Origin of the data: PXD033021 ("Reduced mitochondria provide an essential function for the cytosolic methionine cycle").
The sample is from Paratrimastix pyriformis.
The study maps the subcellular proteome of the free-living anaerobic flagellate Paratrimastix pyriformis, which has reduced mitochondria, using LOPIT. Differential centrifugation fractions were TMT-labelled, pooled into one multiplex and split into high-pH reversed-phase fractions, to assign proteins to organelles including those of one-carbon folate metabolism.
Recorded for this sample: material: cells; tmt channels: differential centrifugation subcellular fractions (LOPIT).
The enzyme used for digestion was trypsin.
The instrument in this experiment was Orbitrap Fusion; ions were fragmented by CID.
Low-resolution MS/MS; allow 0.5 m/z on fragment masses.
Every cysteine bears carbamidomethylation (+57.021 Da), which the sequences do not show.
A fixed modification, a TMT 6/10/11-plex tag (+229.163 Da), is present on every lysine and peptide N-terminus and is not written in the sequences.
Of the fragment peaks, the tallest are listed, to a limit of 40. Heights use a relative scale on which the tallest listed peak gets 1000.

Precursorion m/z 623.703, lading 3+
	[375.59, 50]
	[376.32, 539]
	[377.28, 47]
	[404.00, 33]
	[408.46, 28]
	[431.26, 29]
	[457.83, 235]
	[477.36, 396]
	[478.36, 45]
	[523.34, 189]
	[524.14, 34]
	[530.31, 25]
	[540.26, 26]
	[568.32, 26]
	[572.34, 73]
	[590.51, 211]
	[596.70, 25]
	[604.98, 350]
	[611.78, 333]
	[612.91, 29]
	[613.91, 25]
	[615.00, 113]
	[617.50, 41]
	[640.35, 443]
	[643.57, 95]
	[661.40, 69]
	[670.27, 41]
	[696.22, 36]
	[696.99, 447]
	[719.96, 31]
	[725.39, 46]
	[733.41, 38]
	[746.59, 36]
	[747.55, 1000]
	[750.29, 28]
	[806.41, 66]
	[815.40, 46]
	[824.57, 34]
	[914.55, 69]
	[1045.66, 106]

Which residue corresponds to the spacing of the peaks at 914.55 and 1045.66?
With a residue mass of 131.04, methionine (M) matches the gap of 131.11.

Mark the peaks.
376.32 -> y1 +K; 477.36 -> y2 +T; 590.51 -> y3 +L; 661.40 -> y4 +A; 824.57 -> y5 +Y; 815.40 -> b6; 408.46 -> b6^2; 914.55 -> b7 +V; 457.83 -> b7^2; 1045.66 -> b8 +M; 523.34 -> b8^2; 604.98 -> b9^2 +Y; 640.35 -> b10^2 +A; 696.99 -> b11^2 +L; 747.55 -> b12^2 +T; 572.34 -> y3-18; 643.57 -> y4-18; 377.28 -> y1 13C

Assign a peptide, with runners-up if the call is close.
ITGTVNVMYALTK (firm)

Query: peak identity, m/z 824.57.
The m/z 824.57 peak is y5, meaning the last 5 residues (YALTK), charge 1+.

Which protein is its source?
40S ribosomal protein S18 (PAPYR_10026, A0ABQ8U6V7), residues 76 to 88.